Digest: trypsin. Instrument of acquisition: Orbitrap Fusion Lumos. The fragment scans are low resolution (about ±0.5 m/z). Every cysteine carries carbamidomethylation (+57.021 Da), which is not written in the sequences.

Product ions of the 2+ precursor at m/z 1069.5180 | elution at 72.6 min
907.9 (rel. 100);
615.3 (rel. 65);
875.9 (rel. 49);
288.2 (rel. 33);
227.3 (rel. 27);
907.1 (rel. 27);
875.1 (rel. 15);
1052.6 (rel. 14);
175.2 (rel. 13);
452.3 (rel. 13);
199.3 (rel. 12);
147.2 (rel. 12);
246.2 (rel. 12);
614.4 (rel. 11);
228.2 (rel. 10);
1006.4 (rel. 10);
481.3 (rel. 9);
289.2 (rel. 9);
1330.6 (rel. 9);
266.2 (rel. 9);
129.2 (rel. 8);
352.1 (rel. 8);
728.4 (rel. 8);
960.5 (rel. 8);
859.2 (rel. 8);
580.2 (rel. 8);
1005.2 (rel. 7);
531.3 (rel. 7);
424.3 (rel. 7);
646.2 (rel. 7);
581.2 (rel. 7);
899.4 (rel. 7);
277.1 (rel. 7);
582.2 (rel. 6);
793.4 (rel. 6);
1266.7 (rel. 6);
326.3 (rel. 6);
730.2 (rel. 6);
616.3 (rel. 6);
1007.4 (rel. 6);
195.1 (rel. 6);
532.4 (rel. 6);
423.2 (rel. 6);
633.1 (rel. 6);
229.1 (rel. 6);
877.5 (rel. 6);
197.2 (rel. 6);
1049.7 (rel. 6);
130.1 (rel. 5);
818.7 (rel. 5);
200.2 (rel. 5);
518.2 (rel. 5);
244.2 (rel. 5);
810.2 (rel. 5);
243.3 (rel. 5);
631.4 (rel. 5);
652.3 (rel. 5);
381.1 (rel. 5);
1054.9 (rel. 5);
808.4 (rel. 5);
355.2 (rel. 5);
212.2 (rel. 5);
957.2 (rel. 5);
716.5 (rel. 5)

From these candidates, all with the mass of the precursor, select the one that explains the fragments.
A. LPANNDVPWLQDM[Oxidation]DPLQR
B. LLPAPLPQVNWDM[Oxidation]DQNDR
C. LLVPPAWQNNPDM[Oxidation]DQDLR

Candidate C, LLVPPAWQNNPDM[Oxidation]DQDLR. Compare the matched b and y ions: 2 for A, 4 for B and 12 for C.

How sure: 0.99
Interpreted peaks: 175.2 y1; 199.3 a2; 227.3 b2; 288.2 y2; 326.3 b3; 423.2 b4; 531.3 y4; 646.2 y5; 793.4 y6; 877.5 a8; 907.1 y15²⁺